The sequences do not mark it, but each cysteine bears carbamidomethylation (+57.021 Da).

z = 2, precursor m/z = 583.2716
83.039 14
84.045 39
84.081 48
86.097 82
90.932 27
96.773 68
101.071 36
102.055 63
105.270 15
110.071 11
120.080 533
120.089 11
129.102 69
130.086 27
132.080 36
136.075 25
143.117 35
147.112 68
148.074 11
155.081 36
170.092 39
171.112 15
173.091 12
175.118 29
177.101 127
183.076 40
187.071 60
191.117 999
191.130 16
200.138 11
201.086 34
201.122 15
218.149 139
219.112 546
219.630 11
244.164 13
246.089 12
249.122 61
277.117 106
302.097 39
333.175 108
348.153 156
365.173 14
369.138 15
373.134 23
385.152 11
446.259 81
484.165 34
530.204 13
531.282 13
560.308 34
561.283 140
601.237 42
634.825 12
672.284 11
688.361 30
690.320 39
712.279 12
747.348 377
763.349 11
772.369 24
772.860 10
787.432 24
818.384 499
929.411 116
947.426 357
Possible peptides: {"AFEAGEDLDAK": 0.99}
Calculated mass: 1164.5299 Da; Precursor mass error: -1.1 ppm; Share of listed intensity explained: 85%; Bond coverage: 9 of 10; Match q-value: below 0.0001; Stretches of unproven order: A1-F2
What each peak is:
84.045 immonium E-H2O
84.081 immonium K-NH3
86.097 immonium L/I
102.055 immonium E
120.080 immonium F
129.102 y1-H2O
130.086 y1-NH3
147.112 y1
173.091 internal EA-CO
183.076 internal EA-H2O
187.071 internal GE
191.117 a2
200.138 y2-H2O
201.086 internal EA
201.122 y2-NH3
218.149 y2
219.112 b2
249.122 internal FE-CO
277.117 internal FE
302.097 internal GED
333.175 y3
348.153 b3
365.173 y7-H2O^2+
373.134 internal AGED
446.259 y4
561.283 y5
690.320 y6
747.348 y7
818.384 y8
929.411 y9-H2O
947.426 y9

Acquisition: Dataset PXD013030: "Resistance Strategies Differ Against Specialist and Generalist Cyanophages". Recorded for this sample: organism: Synechococcus; treatment: cyanophage infection. Proteins were proteolysed with trypsin. MS instrument: Q Exactive | fragmentation: HCD.